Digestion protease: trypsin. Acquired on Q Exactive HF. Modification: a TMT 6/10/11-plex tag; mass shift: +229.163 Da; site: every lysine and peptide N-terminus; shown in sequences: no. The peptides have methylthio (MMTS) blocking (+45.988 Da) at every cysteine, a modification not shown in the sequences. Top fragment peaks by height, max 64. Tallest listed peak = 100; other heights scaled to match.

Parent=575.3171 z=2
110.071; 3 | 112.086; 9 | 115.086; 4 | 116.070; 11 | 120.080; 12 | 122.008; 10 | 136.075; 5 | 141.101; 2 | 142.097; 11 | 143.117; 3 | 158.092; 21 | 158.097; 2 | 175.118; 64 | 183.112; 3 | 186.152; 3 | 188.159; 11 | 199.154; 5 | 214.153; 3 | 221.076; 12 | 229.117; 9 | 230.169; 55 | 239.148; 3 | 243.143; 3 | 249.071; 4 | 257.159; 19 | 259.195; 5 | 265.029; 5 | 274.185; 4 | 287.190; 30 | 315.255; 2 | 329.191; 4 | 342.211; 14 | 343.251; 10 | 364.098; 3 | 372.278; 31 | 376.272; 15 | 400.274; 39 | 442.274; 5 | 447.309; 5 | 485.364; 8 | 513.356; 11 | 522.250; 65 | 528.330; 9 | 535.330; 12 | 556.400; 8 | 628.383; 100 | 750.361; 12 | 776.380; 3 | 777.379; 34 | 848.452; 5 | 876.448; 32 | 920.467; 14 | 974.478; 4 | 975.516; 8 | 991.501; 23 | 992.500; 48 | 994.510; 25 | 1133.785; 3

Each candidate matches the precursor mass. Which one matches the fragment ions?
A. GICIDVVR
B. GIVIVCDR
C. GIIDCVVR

C fits best. Matches (b and y ions) = 8 for A, 5 for B and 11 for C.

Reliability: 0.99
Fragment ions: 112.086 -> immonium R-NH3; 158.092 -> y1-NH3; 175.118 -> y1; 221.076 -> internal CV-CO; 229.117 -> internal ID; 230.169 -> cleaved tag; 249.071 -> internal CV; 257.159 -> y2-NH3; 259.195 -> a1; 265.029 -> internal DC; 274.185 -> y2; 287.190 -> b1; 364.098 -> internal DCV; 372.278 -> a2; 400.274 -> b2; 485.364 -> a3; 513.356 -> b3; 522.250 -> y4; 628.383 -> b4; 750.361 -> y6; 777.379 -> b5; 848.452 -> a6; 876.448 -> b6; 975.516 -> b7